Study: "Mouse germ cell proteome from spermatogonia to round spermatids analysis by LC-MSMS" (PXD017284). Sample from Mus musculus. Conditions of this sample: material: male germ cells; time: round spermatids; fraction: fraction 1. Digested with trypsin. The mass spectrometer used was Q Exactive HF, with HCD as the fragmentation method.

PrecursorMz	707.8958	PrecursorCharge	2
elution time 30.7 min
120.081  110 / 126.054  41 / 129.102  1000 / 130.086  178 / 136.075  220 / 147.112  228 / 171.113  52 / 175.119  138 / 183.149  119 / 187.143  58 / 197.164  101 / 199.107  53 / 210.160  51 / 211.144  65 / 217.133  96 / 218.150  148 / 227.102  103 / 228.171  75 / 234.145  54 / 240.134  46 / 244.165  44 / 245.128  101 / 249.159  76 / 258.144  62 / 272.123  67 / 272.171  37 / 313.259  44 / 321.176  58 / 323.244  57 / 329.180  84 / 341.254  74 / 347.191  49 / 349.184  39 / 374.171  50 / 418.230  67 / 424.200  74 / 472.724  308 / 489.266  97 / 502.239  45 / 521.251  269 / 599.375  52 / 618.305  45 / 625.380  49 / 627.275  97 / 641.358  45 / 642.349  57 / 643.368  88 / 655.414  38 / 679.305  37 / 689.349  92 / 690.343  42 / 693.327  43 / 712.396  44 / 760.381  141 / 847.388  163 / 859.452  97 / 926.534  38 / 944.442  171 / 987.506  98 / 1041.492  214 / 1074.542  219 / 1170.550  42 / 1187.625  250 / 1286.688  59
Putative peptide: KVLSGAVAAEAAEAK
Conf.: high, 99%
Mods: none
Chemical formula: C61H107N17O21
Precursor mass error: -4.0 ppm
Share of listed intensity explained: 51%
Backbone bonds with an ion: 13 of 14
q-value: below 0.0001
Protein match: Spliceosome associated factor 3, U4/U6 recycling protein (Sart3, Q9JLI8)
Order not shown by the fragments: G5-A6
What each peak is:
- 129.102: y1-H2O
- 130.086: y1-NH3
- 147.112: y1
- 210.160: b2-H2O
- 211.144: b2-NH3
- 218.150: y2
- 228.171: b2
- 240.134: int(LSG-H2O)
- 258.144: int(LSG)
- 272.123: int(AAE)
- 313.259: a3
- 323.244: b3-H2O
- 329.180: y3-H2O
- 341.254: b3
- 347.191: y3
- 418.230: y4
- 489.266: y5
- 618.305: y6
- 655.414: b7
- 689.349: y7
- 760.381: y8
- 859.452: y9
- 926.534: b10
- 987.506: y11
- 1074.542: y12
- 1187.625: y13
- 1286.688: y14